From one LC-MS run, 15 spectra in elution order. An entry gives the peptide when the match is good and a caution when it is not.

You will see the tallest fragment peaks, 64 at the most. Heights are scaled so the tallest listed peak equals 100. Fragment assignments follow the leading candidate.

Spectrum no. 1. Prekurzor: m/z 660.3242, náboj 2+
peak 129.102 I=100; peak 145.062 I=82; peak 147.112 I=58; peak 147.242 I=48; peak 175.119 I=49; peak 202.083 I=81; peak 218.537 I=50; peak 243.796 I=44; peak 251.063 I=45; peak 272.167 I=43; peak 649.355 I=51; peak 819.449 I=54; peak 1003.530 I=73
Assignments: 147.112 is y1+, 649.355 is y6+, 819.449 is y8+, 1003.530 is y10+, 145.062 is b2+, 202.083 is b3+, 129.102 is y1-H2O+
Ranking:
1. SGGDPSAVKSASEK [very likely]
Explained intensity: 64% | Order taken from the database: S1-G2, P5-S6, A7-V8, K9-E13

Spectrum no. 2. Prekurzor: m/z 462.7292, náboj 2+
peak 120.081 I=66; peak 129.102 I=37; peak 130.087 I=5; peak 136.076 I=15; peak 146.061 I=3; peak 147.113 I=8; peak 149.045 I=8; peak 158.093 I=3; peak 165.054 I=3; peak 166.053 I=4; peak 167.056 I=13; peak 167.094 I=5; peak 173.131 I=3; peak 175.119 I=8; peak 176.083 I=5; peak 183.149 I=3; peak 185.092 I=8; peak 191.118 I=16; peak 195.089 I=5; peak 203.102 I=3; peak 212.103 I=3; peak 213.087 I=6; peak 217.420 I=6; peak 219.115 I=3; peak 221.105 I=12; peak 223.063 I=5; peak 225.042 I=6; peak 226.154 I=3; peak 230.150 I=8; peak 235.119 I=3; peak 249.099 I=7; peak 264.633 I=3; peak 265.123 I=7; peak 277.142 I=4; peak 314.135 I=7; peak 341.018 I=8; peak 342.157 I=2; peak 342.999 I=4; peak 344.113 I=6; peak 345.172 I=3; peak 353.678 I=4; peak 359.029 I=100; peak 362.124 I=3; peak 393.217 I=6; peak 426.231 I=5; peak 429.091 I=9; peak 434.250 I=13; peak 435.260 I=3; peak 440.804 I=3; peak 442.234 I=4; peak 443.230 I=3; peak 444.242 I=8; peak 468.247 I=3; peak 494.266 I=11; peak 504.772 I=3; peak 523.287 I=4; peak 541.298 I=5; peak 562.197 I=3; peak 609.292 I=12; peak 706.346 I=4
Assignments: 166.053 is y1+, 265.123 is y2+, 393.217 is y3+, 494.266 is y4+, 609.292 is y5+, 706.346 is y6+, 353.678 is y6++, 219.115 is b2+, 191.118 is a2+, 314.135 is int. PDT, 442.234 is int. PDTK, 541.298 is int. PDTKV, 120.081 is immonium F
Ranking:
1. FAPDTKVM(+15.99) [very likely]
Explained intensity: 28% | Order taken from the database: F1-A2

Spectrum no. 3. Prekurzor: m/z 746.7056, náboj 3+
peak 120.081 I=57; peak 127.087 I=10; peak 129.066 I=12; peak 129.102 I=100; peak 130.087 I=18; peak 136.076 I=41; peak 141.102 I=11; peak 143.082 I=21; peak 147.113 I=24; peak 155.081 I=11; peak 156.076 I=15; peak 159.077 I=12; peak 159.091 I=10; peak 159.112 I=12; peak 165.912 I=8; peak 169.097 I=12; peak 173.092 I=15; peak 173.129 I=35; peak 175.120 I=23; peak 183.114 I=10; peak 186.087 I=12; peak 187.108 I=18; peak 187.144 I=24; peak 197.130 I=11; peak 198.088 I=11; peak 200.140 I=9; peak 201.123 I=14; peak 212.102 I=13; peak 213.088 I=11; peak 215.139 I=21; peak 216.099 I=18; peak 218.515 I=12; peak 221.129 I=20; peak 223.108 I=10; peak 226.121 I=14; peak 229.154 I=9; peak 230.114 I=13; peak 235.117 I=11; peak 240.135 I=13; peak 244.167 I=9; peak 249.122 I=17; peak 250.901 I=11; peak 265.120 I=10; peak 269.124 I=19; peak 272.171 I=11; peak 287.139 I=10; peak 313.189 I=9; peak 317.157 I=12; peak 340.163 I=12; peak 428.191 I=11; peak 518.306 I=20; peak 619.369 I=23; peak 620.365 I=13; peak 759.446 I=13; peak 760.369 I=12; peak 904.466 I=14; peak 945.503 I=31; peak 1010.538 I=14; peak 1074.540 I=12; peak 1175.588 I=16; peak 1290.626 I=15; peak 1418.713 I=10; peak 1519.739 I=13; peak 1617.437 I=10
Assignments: 147.113 is y1+, 518.306 is y5+, 759.446 is y7+, 945.503 is y9+, 1074.540 is y10+, 1175.588 is y11+, 1290.626 is y12+, 1418.713 is y13+, 1519.739 is y14+, 760.369 is y14++, 143.082 is b2+, 129.102 is y1-H2O+, 130.087 is y1-NH3+, 340.163 is b5-H2O+, 186.087 is int. AGG, 198.088 is int. GGT-H2O, 216.099 is int. GGT, 120.081 is immonium F
Ranking:
1. AAGGTFTLTQDTEGEQLGRGTK [very likely]
Explained intensity: 39% | Order taken from the database: G3-L8, G14-E15, Q16-L17, G18-T21

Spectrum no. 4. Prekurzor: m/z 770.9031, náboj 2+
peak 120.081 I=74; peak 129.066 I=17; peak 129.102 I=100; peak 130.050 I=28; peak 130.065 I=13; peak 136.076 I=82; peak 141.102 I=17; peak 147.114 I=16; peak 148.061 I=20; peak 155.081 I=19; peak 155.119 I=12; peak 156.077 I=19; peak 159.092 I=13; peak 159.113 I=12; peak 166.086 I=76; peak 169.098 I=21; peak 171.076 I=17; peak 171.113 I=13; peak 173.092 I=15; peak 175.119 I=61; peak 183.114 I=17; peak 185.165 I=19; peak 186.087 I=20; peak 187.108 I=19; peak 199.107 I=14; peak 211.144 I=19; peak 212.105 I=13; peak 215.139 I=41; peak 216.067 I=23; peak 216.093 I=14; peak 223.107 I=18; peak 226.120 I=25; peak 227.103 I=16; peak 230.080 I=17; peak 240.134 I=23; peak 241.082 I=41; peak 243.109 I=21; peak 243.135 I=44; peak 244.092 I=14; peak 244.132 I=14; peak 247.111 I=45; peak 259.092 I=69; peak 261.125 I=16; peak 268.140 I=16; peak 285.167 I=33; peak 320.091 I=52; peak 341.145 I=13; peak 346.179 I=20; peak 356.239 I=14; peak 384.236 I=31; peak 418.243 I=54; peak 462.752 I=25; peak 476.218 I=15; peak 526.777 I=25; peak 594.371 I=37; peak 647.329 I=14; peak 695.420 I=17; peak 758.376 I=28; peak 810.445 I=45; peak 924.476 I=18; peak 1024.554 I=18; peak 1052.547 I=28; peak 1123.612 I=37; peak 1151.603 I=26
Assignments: 148.061 is y1+, 285.167 is b2+, 384.236 is b3+, 594.371 is b5+, 695.420 is b6+, 810.445 is b7+, 462.752 is b8++, 1052.547 is b9+, 526.777 is b9++, 1151.603 is b10+, 130.050 is y1-H2O+, 259.092 is y2-H2O+, 268.140 is b2-NH3+, 356.239 is a3+, 1024.554 is a9+
Ranking:
1. QRVPLTDNQVIEE [near certain]
Explained intensity: 24% | Order taken from the database: Q1-R2, P4-L5, I11-E12

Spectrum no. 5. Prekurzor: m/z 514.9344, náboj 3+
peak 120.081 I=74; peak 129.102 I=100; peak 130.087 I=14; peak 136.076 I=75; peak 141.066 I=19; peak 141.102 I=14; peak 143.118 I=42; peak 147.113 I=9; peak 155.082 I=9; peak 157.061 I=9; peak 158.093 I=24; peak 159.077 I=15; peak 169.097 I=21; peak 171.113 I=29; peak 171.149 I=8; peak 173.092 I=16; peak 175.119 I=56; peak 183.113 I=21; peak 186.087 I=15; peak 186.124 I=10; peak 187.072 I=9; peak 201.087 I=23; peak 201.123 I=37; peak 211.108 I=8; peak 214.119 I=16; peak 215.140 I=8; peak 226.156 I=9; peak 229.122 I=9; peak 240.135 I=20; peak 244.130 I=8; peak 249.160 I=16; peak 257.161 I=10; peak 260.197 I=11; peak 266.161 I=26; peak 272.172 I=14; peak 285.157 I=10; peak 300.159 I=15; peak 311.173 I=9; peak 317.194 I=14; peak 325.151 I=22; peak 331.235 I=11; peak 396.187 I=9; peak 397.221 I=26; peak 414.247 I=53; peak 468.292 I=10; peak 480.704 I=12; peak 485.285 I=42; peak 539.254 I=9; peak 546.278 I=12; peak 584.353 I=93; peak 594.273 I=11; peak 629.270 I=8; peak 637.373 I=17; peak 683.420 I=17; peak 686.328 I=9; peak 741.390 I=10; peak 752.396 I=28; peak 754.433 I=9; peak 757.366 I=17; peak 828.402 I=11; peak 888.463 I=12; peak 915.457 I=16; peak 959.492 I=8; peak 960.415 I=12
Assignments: 331.235 is y3+, 468.292 is y4+, 741.390 is y7+, 888.463 is y8+, 959.492 is y9+, 171.113 is b2+, 300.159 is b3+, 143.118 is a2+, 120.081 is immonium F
Ranking:
1. VAEVNAAFDSAHKAL [very likely]
Explained intensity: 16% | Order taken from the database: V1-A2, V4-A6, D9-A11, K13-L15

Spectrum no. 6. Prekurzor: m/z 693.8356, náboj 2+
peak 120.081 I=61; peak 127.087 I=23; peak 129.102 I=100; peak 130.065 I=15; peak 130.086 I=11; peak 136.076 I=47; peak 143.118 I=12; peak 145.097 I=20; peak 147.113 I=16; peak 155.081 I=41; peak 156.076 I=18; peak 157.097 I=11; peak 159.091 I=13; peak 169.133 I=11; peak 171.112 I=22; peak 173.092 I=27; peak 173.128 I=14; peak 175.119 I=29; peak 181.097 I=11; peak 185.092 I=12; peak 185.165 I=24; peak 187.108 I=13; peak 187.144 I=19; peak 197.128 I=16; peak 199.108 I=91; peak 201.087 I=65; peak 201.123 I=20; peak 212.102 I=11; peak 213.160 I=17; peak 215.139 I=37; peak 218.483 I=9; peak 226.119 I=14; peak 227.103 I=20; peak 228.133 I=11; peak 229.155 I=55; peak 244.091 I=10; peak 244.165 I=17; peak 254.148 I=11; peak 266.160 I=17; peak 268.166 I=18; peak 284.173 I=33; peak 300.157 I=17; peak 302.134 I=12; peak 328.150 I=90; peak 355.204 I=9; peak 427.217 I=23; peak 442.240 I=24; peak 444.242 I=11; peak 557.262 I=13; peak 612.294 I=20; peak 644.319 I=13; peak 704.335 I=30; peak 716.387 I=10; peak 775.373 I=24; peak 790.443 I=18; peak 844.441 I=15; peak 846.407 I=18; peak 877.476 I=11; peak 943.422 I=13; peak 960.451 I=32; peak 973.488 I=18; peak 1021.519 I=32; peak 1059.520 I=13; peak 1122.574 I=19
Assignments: 147.113 is y1+, 284.173 is y2+, 355.204 is y3+, 442.240 is y4+, 557.262 is y5+, 704.335 is y6+, 775.373 is y7+, 846.407 is y8+, 960.451 is y9+, 1059.520 is y10+, 199.108 is b2+, 328.150 is b3+, 427.217 is b4+, 612.294 is b6+, 129.102 is y1-H2O+, 130.086 is y1-NH3+, 266.160 is y2-H2O+, 943.422 is y9-NH3+, 181.097 is b2-H2O+, 171.112 is a2+, 300.157 is a3+, 120.081 is immonium F
Ranking:
1. (+27.99)-VAEVNAAFDSAHK [very likely]
Explained intensity: 45% | Order taken from the database: V1-A2

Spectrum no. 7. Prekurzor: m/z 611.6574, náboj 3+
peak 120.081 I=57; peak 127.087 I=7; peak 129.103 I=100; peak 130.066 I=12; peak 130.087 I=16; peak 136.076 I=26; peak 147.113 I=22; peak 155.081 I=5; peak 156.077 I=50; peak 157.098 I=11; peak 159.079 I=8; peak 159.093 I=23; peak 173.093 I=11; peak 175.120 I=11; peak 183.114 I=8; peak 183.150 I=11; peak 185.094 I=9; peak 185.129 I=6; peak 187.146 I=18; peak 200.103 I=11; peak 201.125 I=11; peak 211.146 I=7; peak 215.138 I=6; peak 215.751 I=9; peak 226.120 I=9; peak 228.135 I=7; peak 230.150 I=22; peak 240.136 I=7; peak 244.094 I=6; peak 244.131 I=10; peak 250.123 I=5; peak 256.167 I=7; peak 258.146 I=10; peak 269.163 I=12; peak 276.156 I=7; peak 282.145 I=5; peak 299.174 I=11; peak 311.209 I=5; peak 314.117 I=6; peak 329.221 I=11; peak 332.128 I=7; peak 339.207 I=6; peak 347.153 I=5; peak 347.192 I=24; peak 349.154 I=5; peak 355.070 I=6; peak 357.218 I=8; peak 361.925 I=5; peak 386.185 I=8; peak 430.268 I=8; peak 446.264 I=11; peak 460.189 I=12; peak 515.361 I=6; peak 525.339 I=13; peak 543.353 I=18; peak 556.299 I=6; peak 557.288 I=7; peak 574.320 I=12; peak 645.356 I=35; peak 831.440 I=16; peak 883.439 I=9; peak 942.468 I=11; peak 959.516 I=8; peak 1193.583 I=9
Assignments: 147.113 is y1+, 276.156 is y2+, 347.192 is y3+, 446.264 is y4+, 574.320 is y5+, 645.356 is y6+, 831.440 is y7+, 230.150 is b2+, 129.103 is y1-H2O+, 130.087 is y1-NH3+, 258.146 is y2-H2O+, 130.066 is y2-NH3++, 557.288 is y5-NH3+, 942.468 is y8-NH3+, 299.174 is int. AQV, 386.185 is int. QWA, 159.093 is immonium W
Ranking:
1. TKNSIPTMQWAQVAEK selected as M+1 [very likely]
Explained intensity: 41% | Source protein: alcohol dehydrogenase (ALT_2781, A0AAN5YWL2) | Order taken from the database: T1-K2, N3-Q9

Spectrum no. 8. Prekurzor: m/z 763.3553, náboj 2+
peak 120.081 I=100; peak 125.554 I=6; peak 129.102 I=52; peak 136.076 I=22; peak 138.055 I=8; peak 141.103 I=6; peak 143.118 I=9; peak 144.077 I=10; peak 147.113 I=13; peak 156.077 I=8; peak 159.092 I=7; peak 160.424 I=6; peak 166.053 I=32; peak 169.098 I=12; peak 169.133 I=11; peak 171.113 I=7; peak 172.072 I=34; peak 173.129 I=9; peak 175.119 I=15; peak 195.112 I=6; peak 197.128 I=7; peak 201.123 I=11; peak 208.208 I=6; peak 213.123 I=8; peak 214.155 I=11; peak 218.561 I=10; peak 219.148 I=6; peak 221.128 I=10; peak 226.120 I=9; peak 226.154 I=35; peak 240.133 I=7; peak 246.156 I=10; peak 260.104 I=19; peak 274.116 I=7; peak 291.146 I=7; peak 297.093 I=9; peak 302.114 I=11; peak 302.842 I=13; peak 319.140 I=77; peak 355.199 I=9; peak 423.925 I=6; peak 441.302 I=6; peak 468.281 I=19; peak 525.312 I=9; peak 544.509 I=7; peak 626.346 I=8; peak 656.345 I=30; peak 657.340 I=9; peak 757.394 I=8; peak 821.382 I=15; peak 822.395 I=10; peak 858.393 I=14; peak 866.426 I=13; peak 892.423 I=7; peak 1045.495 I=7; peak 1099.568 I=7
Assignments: 166.053 is y1+, 297.093 is y2+, 821.382 is y7+, 892.423 is y8+, 172.072 is b2+, 319.140 is b3+, 757.394 is y7-CH4SO+, 302.114 is b3-NH3+, 144.077 is a2+, 291.146 is a3+, 355.199 is int. PKE, 468.281 is int. PKEL, 656.345 is int. PKELGM, 120.081 is immonium F
Ranking:
1. NGFVESAPKELGMM(+15.99) [toss-up]
2. NGFVESAPKELGM(+15.99)M [long shot]

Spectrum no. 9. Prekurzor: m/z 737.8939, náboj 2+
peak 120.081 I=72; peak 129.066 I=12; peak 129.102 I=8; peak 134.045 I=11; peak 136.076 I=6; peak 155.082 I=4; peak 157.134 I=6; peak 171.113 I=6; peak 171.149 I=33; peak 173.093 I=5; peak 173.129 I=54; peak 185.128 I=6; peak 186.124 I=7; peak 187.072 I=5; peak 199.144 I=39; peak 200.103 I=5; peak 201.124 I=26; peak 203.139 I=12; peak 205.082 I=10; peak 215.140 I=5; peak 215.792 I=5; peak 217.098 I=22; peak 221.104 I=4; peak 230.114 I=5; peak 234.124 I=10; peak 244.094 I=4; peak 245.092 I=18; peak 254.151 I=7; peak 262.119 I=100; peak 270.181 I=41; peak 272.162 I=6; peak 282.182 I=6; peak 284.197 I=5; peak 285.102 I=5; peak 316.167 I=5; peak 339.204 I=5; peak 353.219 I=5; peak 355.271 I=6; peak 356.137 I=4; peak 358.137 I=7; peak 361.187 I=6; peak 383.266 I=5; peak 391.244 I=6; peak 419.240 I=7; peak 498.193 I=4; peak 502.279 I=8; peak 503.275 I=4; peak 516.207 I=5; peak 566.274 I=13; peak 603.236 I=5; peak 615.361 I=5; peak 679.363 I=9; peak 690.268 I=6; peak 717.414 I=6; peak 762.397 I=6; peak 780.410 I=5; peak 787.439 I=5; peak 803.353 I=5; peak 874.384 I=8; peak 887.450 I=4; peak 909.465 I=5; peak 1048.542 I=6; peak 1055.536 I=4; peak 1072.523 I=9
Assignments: 203.139 is y2+, 199.144 is b2+, 270.181 is b3+, 383.266 is b4+, 887.450 is b10+, 1072.523 is b12+, 185.128 is y2-H2O+, 272.162 is y3-H2O+, 171.149 is a2+, 355.271 is a4+, 244.094 is int. AGD, 284.197 is int. VAL, 358.137 is int. AGDN
Ranking:
1. VVALSSSAGDNAISIA [likely]

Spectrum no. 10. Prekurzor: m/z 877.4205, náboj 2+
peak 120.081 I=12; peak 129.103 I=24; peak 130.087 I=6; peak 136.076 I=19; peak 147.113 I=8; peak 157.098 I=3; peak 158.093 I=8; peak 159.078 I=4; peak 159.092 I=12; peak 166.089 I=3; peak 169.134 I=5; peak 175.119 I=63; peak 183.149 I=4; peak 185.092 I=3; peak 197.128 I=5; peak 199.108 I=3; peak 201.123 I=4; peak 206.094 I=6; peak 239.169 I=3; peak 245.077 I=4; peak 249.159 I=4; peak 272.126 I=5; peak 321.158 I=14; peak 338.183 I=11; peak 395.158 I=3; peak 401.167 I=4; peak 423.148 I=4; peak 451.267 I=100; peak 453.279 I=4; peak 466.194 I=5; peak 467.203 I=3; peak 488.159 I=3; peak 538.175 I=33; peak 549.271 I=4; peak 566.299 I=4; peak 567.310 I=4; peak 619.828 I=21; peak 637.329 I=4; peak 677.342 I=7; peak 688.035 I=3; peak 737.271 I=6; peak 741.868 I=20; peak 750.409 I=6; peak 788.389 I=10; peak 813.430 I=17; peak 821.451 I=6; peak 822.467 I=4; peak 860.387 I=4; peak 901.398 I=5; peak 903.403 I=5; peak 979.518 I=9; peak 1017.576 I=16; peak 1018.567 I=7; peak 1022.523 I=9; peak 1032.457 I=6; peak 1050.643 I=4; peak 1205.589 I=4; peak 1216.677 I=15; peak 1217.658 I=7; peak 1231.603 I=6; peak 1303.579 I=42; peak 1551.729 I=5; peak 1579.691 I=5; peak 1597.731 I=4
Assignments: 175.119 is y1+, 338.183 is y2+, 451.267 is y3+, 566.299 is y4+, 637.329 is y5+, 750.409 is y6+, 821.451 is y7+, 1017.576 is y9+, 1216.677 is y11+, 741.868 is y13++, 1597.731 is y14+, 157.098 is b2+, 272.126 is b3+, 423.148 is b4+, 538.175 is b5+, 737.271 is b7+, 1303.579 is b13+, 158.093 is y1-NH3+, 321.158 is y2-NH3+, 549.271 is y4-NH3+, 129.103 is a2+, 169.134 is int. PV-CO, 197.128 is int. PV, 567.310 is int. PVALAD, 136.076 is immonium Y
Ranking:
1. VGDEDAQPVALADIYR plus a sodium ion in place of a proton (+21.982 Da), site not determined [very likely]
Source protein: SnoaL-like domain-containing protein (NFIA_106720, A1CX32)

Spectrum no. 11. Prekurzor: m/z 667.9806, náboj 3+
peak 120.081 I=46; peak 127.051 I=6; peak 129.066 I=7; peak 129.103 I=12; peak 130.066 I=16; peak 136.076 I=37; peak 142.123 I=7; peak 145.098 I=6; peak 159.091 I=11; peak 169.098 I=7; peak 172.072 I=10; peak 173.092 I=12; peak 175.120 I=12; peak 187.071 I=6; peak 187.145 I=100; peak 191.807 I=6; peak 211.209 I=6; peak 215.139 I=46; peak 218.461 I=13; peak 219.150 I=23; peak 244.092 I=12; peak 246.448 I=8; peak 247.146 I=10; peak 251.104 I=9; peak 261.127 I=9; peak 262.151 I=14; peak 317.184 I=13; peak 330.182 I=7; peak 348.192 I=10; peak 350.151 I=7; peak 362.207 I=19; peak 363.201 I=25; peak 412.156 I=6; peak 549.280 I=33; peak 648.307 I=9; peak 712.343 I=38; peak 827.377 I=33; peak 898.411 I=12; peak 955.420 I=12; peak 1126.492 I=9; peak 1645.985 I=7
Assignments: 175.120 is y1+, 262.151 is y2+, 363.201 is y3+, 549.280 is y4+, 712.343 is y5+, 827.377 is y6+, 898.411 is y7+, 955.420 is y8+, 1126.492 is y10+, 215.139 is b2+, 362.207 is b3+, 187.145 is a2+, 129.066 is int. AG, 145.098 is int. TA-CO, 172.072 is int. GN, 173.092 is int. TA, 187.071 is int. DA, 219.150 is int. FV-CO, 244.092 is int. AGD, 247.146 is int. FV, 330.182 is int. FVT-H2O, 348.192 is int. FVT, 350.151 is int. YW, 120.081 is immonium F, 136.076 is immonium Y, 159.091 is immonium W
Ranking:
1. TIFVTAGDAGNGADYWTSR [likely]

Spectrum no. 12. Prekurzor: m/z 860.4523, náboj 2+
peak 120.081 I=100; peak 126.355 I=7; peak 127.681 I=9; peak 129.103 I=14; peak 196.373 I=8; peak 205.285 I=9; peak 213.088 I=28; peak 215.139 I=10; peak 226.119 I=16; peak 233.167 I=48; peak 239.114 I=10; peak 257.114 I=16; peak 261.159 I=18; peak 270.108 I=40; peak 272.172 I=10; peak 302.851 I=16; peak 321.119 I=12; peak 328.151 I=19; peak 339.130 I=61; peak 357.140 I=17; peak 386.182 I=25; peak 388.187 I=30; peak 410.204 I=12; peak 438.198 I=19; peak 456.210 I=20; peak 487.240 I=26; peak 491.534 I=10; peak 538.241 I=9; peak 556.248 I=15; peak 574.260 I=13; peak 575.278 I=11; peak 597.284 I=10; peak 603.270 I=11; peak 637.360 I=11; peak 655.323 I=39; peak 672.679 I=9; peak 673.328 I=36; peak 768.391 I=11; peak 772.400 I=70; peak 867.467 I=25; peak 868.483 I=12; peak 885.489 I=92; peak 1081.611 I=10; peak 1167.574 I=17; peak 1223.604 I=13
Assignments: 386.182 is b3+, 487.240 is b4+, 574.260 is b5+, 673.328 is b6+, 772.400 is b7+, 885.489 is b8+, 215.139 is y2-H2O+, 556.248 is b5-H2O+, 655.323 is b6-H2O+, 867.467 is b8-H2O+, 1223.604 is b12-H2O+, 213.088 is int. PD, 233.167 is int. FI-CO, 239.114 is int. HT, 261.159 is int. FI, 270.108 is int. PDG, 357.140 is int. PDGS, 456.210 is int. PDGSV, 120.081 is immonium F
Ranking:
1. TFHTSVVLPDGSVFIT [very likely]
Explained intensity: 63% | Order taken from the database: T1-H3, P9-T16

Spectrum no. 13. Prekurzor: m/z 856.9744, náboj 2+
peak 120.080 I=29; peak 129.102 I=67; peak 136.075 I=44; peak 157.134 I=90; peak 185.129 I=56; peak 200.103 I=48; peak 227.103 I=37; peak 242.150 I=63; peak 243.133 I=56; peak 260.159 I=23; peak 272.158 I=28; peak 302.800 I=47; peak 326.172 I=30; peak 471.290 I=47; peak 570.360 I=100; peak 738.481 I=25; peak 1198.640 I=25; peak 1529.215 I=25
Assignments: 260.159 is y2+, 185.129 is b2+, 272.158 is b3+, 471.290 is b5+, 570.360 is b6+, 1198.640 is b12+, 242.150 is y2-H2O+, 243.133 is y2-NH3+, 157.134 is a2+, 200.103 is int. AQ, 227.103 is int. PE, 326.172 is int. VPE
Ranking:
1. AISAKVPESLSDIAAQL [very likely]
Explained intensity: 72% | Order taken from the database: A1-I2, A4-K5, P7-D12, I13-A15, Q16-L17

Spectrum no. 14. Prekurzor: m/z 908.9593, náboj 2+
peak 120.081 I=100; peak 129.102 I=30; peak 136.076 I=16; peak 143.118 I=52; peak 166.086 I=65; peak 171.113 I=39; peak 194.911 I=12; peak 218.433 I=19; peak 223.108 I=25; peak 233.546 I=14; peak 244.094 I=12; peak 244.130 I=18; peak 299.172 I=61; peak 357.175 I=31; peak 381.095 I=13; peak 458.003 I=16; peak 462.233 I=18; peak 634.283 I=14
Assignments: 166.086 is y1+, 223.108 is y2+, 171.113 is b2+, 299.172 is b3+, 462.233 is b4+, 143.118 is a2+, 244.094 is int. NE, 244.130 is int. KD, 357.175 is int. LNE, 120.081 is immonium F, 136.076 is immonium Y
Ranking:
1. AVQYLNEIKDSFVSGF [very likely]
Explained intensity: 79% | Order taken from the database: A1-V2, L5-S14

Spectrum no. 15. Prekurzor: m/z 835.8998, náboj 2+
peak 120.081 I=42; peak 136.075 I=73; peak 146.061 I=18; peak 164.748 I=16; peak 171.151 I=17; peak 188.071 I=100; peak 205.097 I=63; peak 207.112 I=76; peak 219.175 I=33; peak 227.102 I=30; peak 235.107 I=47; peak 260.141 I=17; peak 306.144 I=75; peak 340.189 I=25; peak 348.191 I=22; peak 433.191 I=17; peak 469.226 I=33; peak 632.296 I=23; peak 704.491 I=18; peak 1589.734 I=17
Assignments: 205.097 is y1+, 306.144 is y2+, 235.107 is b2+, 348.191 is b3+, 207.112 is a2+, 227.102 is int. PE, 340.189 is int. PEL, 469.226 is int. PELE, 632.296 is int. PELEY, 136.075 is immonium Y
Ranking:
1. AYIASDPELEYITW [very likely]
Explained intensity: 61% | Order taken from the database: A1-Y2, A4-I12

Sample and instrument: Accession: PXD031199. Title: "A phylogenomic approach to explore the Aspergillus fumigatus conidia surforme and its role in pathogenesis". Sample conditions: material: conidial surface peptides (trypsin shaving); medium: potato dextrose agar. Digest: trypsin. Source instrument: Q Exactive HF.